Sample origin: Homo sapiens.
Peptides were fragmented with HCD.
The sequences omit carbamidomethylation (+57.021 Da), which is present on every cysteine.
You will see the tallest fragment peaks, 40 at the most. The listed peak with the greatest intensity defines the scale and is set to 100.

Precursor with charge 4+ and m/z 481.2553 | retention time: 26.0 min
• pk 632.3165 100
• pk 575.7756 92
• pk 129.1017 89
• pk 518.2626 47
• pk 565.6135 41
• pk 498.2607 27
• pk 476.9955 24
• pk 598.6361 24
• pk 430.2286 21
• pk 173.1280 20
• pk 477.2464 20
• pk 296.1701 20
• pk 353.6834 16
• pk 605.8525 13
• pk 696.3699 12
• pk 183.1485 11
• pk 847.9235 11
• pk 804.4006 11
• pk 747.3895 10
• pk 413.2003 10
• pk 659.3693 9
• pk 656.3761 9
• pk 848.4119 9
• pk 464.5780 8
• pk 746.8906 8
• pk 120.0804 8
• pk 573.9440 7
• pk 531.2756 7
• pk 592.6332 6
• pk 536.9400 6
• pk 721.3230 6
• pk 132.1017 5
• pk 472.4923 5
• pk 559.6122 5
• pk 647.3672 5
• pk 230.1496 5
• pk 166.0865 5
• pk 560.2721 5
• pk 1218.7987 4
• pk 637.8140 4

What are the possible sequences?
KVSDTKIDSIEDRYPR
Est. probability: 99%
Runners-up: none close

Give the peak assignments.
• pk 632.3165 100 [y10^2+]
• pk 575.7756 92 [y9^2+]
• pk 129.1017 89 [?]
• pk 518.2626 47 [y8^2+]
• pk 565.6135 41 [y14^3+]
• pk 498.2607 27 [y12^3+]
• pk 476.9955 24 [prec-NH3^4+]
• pk 598.6361 24 [y15^3+]
• pk 430.2286 21 [b4]
• pk 173.1280 20 [?]
• pk 477.2464 20 [prec-NH3^4+ 13C]
• pk 296.1701 20 [y4^2+]
• pk 353.6834 16 [y5^2+]
• pk 605.8525 13 [?]
• pk 696.3699 12 [y11^2+]
• pk 183.1485 11 [?]
• pk 847.9235 11 [y14^2+]
• pk 804.4006 11 [y13^2+]
• pk 747.3895 10 [y12^2+ 13C]
• pk 413.2003 10 [b4-NH3]
• pk 659.3693 9 [b6]
• pk 656.3761 9 [?]
• pk 848.4119 9 [?]
• pk 464.5780 8 [y11^3+]
• pk 746.8906 8 [y12^2+]
• pk 120.0804 8 [?]
• pk 573.9440 7 [?]
• pk 531.2756 7 [b5]
• pk 592.6332 6 [?]
• pk 536.9400 6 [?]
• pk 721.3230 6 [?]
• pk 132.1017 5 [?]
• pk 472.4923 5 [?]
• pk 559.6122 5 [?]
• pk 647.3672 5 [?]
• pk 230.1496 5 [TK internal]
• pk 166.0865 5 [?]
• pk 560.2721 5 [?]
• pk 1218.7987 4 [?]
• pk 637.8140 4 [?]

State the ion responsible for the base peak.
m/z 632.3165: y10^2+, the last 10 residues (IDSIEDRYPR), charge 2+.

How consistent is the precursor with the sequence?
The error is +0.8 ppm, given a calculated m/z of 481.2549.

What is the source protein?
FAS-associated death domain protein (FADD, Q13158), residues 120 to 135.